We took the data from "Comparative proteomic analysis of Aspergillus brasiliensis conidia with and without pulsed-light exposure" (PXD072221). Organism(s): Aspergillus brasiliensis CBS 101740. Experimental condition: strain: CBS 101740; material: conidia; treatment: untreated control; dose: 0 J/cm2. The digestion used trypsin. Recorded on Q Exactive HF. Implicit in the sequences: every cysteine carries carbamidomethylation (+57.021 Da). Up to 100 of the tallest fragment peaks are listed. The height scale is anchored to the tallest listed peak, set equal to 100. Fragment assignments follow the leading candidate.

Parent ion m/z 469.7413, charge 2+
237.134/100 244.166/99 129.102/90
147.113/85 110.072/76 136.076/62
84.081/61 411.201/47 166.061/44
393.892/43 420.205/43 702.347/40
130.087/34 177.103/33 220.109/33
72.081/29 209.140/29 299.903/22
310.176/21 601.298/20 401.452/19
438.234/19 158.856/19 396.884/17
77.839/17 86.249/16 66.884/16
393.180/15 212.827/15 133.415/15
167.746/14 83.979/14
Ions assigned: y1 +K = 147.113, y2 +Y = 310.176, y4 +GA = 438.234, y5 +Y = 601.298, y6 +T = 702.347, y7^2 +H = 420.205, b2 +VH = 237.134, y1-H2O = 129.102, y1-NH3 = 130.087, y7-H2O^2 = 411.201, a2 = 209.140, internal TYGA = 393.180, Imm-V = 72.081, Imm-K-NH3 = 84.081, Imm-H = 110.072, Imm-Y = 136.076
Peptide call: VHTYGAYK - 0.99
Calculated monoisotopic mass: 937.4658 Da
Precursor mass error: +2.4 ppm
Explained intensity: 64%
Backbone bonds with an ion: 6 of 7
Residues the ladder does not order: G5-A6